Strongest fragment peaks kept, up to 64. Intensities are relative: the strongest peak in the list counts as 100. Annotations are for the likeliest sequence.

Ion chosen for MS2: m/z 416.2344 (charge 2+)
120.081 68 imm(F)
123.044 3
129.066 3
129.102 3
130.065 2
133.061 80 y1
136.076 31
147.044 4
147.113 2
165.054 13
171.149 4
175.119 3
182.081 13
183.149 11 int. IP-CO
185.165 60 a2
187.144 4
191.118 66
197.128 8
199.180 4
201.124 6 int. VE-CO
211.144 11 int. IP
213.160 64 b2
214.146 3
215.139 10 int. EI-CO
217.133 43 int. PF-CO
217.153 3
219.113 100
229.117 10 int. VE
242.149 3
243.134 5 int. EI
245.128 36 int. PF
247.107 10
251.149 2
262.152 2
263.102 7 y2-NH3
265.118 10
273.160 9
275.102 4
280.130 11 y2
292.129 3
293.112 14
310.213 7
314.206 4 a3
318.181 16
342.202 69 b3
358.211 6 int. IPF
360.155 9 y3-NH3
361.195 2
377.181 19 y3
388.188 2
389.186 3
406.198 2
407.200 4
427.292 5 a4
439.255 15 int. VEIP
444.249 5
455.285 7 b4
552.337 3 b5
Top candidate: IVEIPFN (prob. 90%)
Calculated monoisotopic mass: 830.4538 Da | Intensity explained: 60% | Bonds covered: 5 of 6 | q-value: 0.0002 | Protein: Sodium/potassium-transporting ATPase subunit alpha-1 (Atp1a1, Q8VDN2) | Residues: 477-483 | Observed mass: 830.454 Da | Termini: one end was not made by the enzyme

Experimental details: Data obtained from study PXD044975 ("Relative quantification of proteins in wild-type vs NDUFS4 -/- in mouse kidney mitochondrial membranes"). The sample was sourced from Mus musculus. The sample: material: kidney mitochondrial membranes; genotype: wild type; health: healthy; time: age 4-5 weeks. Digest: trypsin. Instrument = Q Exactive HF; fragmentation = HCD.